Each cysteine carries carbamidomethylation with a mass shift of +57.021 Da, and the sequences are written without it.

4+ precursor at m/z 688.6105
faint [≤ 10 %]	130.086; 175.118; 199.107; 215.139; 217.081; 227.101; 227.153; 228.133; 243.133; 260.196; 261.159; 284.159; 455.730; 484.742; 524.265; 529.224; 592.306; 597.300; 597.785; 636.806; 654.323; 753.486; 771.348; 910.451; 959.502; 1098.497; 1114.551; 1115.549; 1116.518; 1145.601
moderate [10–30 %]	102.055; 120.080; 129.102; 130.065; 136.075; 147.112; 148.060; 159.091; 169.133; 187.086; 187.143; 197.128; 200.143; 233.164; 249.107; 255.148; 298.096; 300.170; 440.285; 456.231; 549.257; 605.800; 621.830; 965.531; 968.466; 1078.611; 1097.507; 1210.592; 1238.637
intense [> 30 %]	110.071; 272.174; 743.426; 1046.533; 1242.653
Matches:
  WIPEGQEKVEAELPVSSEPEEIKK 90%
Modified residues: none
Chemical formula: C123H195N29O42
Precursor error: +4.2 ppm
Matched intensity: 40%
Backbone bonds with an ion: 8 of 23
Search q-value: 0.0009
Residues whose order the peaks leave open: W1-I2, P3-K8, V9-L13, S17-E18, P19-K23
Peak assignments:
- immonium E, 102.06
- y1-H2O, 129.10
- y1-NH3, 130.09
- y1, 147.11
- immonium W, 159.09
- a2, 272.17
- internal PVS, 284.16
- b2, 300.17
- b8^2+, 484.74
- y11^2+, 621.83
- y6, 743.43
- y8, 959.50
- y9, 1046.53
- y10, 1145.60
- y11, 1242.65

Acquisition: The specimen is from Actinia fragacea. Conditions of this sample: material: nematocysts; extract: SDT buffer protein extract, trypsin digest. The digesting enzyme was trypsin. Instrument: Q Exactive HF.